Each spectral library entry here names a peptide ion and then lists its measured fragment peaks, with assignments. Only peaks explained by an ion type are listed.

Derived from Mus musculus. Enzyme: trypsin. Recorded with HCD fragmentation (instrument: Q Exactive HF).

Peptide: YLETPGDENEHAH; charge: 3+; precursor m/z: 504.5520
-----
156.077;46 [y1]
227.114;13 [y2]
249.160;100 [a2]
270.107;12 [internal PGD]
277.155;20 [b2]
364.173;8 [y3]
399.153;5 [internal PGDE]
406.198;5 [b3]
494.199;11 [y9-H2O²⁺]
544.725;6 [y10-H2O²⁺]
553.731;12 [y10²⁺]
607.257;10 [y5]
736.302;9 [y6]
908.349;30 [y8]
1005.405;29 [y9]
-----
Probability: 0.99